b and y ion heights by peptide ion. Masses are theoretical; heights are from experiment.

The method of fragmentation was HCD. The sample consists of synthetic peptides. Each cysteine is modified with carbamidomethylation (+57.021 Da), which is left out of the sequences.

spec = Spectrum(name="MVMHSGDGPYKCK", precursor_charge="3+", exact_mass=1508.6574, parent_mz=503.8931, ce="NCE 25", peak_list=[(147.11, 3, "y1+"), (231.12, 21, "b2+"), (307.14, 4, "y2+"), (348.18, 6, "y5++"), (362.16, 1, "b3+"), (376.69, 55, "y6++"), (434.21, 2, "y7++"), (435.24, 2, "y3+"), (462.72, 2, "y8++"), (499.22, 3, "b4+"), (506.23, 15, "y9++"), (574.76, 37, "y10++"), (586.25, 1, "b5+"), (598.30, 3, "y4+"), (640.28, 100, "y11++"), (689.82, 37, "y12++"), (695.35, 2, "y5+"), (752.38, 5, "y6+"), (758.30, 19, "b7+"), (815.32, 3, "b8+"), (924.42, 2, "y8+"), (1011.46, 6, "y9+")])

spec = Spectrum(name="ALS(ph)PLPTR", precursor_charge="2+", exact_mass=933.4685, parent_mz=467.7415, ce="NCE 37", peak_list=[(175.12, 14, "y1+"), (185.13, 9, "b2+"), (276.17, 3, "y2+"), (292.18, 6, "y5++"), (352.13, 5, "b3+"), (373.22, 100, "y3+"), (486.30, 24, "y4+"), (583.36, 62, "y5+"), (750.35, 1, "y6+")])

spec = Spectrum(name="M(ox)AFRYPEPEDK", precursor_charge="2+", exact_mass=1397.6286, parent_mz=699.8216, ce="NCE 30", peak_list=[(147.11, 37, "y1+"), (219.08, 6, "b2+"), (262.14, 74, "y2+"), (366.15, 3, "b3+"), (391.18, 3, "y3+"), (456.21, 7, "b7++"), (488.24, 100, "y4+"), (522.25, 8, "b4+"), (685.31, 15, "b5+"), (714.33, 12, "y6+"), (877.39, 8, "y7+"), (911.41, 89, "b7+"), (1137.50, 52, "b9+"), (1180.56, 7, "y9+"), (1252.53, 20, "b10+")])

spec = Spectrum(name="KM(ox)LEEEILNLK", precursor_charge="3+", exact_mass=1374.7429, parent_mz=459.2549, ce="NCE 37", peak_list=[(147.11, 31, "y1+"), (195.11, 16, "b3++"), (244.17, 3, "y4++"), (260.20, 47, "y2+"), (276.14, 11, "b2+"), (324.16, 3, "b5++"), (374.24, 47, "y3+"), (389.22, 17, "b3+"), (487.32, 100, "y4+"), (518.26, 17, "b4+"), (600.41, 29, "y5+"), (647.31, 15, "b5+"), (729.45, 7, "y6+"), (776.35, 15, "b6+"), (889.43, 1, "b7+")])

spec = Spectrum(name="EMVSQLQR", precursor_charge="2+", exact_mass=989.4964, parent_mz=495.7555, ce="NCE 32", peak_list=[(175.12, 14, "y1+"), (261.09, 20, "b2+"), (303.18, 15, "y2+"), (316.18, 2, "y5++"), (360.16, 2, "b3+"), (365.71, 2, "y6++"), (416.26, 25, "y3+"), (544.32, 19, "y4+"), (631.35, 100, "y5+"), (730.42, 50, "y6+"), (861.46, 3, "y7+")])

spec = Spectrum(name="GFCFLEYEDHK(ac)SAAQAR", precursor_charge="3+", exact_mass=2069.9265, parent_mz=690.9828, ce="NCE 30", peak_list=[(175.12, 11, "y1+"), (205.10, 16, "b2+"), (246.16, 6, "y2+"), (365.13, 35, "b3+"), (374.21, 9, "y3+"), (445.25, 10, "y4+"), (455.75, 16, "y8++"), (512.20, 2, "b4+"), (513.26, 13, "y9++"), (516.29, 12, "y5+"), (577.78, 13, "y10++"), (603.32, 40, "y6+"), (659.31, 56, "y11++"), (723.83, 67, "y12++"), (773.43, 25, "y7+"), (780.38, 100, "y13++"), (853.91, 90, "y14++"), (910.49, 20, "y8+"), (933.93, 37, "y15++"), (1025.51, 17, "y9+"), (1154.55, 10, "y10+"), (1317.62, 10, "y11+")])

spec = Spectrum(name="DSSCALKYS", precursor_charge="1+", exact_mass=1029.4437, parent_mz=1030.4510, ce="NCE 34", peak_list=[(203.07, 10, "b2+"), (269.11, 9, "y2+"), (290.10, 5, "b3+"), (397.21, 68, "y3+"), (450.13, 24, "b4+"), (510.29, 14, "y4+"), (521.17, 100, "b5+"), (581.33, 6, "y5+"), (634.25, 35, "b6+"), (741.36, 4, "y6+"), (762.35, 5, "b7+"), (828.39, 2, "y7+"), (915.42, 5, "y8+"), (925.41, 54, "b8+")])

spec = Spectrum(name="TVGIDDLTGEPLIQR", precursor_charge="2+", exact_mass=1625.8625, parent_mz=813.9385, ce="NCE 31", peak_list=[(175.12, 12, "y1+"), (201.12, 42, "b2+"), (258.14, 65, "b3+"), (303.18, 19, "y2+"), (371.23, 7, "b4+"), (416.26, 10, "y3+"), (486.26, 11, "b5+"), (529.35, 2, "y4+"), (601.28, 7, "b6+"), (626.40, 100, "y5+"), (714.37, 2, "b7+"), (755.44, 12, "y6+"), (812.46, 81, "y7+"), (913.51, 100, "y8+"), (1026.59, 29, "y9+"), (1141.62, 28, "y10+"), (1256.65, 64, "y11+"), (1369.73, 5, "y12+"), (1426.75, 33, "y13+")])

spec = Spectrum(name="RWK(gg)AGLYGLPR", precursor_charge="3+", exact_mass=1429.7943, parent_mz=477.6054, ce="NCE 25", peak_list=[(175.12, 4, "y1+"), (272.17, 11, "y2+"), (293.17, 4, "b3++"), (303.17, 26, "y5++"), (328.68, 4, "b4++"), (343.19, 5, "b2+"), (357.20, 4, "b5++"), (359.72, 3, "y6++"), (385.26, 6, "y3+"), (413.74, 22, "b6++"), (442.28, 95, "y4+"), (495.27, 13, "b7++"), (523.78, 1, "b8++"), (585.33, 10, "b3+"), (605.34, 100, "y5+"), (656.36, 13, "b4+"), (713.38, 15, "b5+"), (718.42, 9, "y6+"), (775.45, 15, "y7+"), (826.47, 30, "b6+"), (846.48, 5, "y8+"), (1046.55, 2, "b8+")])